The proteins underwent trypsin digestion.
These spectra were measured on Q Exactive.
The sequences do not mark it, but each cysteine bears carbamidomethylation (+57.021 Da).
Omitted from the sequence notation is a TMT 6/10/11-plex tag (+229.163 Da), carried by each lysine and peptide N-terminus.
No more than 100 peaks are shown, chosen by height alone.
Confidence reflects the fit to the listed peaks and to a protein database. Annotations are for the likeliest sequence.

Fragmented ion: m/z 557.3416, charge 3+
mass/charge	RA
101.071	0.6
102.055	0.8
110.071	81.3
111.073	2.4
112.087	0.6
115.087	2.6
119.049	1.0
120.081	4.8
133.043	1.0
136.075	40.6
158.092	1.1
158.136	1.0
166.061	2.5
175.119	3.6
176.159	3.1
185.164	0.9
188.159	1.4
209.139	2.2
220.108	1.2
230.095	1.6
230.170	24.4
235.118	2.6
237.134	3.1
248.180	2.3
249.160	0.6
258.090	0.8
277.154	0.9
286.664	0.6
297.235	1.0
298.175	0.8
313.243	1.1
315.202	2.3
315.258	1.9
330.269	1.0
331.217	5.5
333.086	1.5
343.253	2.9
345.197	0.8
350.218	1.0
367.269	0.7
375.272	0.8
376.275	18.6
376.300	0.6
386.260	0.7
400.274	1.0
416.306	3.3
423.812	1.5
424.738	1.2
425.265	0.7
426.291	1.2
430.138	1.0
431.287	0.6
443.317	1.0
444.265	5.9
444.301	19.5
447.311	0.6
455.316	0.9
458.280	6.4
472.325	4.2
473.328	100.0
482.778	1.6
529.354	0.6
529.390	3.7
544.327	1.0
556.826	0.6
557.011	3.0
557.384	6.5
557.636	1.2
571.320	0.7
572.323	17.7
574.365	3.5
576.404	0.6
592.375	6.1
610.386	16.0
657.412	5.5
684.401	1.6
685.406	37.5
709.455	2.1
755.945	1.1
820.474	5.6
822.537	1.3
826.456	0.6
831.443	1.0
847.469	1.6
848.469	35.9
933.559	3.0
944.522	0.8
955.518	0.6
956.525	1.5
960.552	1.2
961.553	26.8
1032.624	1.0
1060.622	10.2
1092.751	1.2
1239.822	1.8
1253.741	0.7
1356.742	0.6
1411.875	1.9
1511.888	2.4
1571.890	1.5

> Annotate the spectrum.
y1 +K (376.275), y2 +P (473.328), y3 +H (610.386), y4 +V (709.455), y5 +L (822.537), b1 +I (343.253), b2 +D (458.280), b3 +N (572.323), b4 +L (685.406), b5 +Y (848.469), b6 +L (961.553), b7 +V (1060.622), y2-H2O (455.316), y3-H2O (592.375), b5-NH3 (831.443), b6-NH3 (944.522), a1 (315.258), a3 (544.327), a4 (657.412), a5 (820.474), a6 (933.559), a7 (1032.624), int VH-CO (209.139), int HP (235.118), int VH (237.134), int LY-CO (249.160), int LY (277.154), int LVH (350.218), imm. H (110.071), imm. Y (136.075), tag ion (230.170), imm. H 13C (111.073)

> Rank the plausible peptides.
IDNLYLVHPK
Probability: 99%

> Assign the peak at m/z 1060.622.
m/z 1060.622 represents b7, namely the first 7 residues (IDNLYLV), charge 1+.

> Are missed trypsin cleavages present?
Zero missed sites.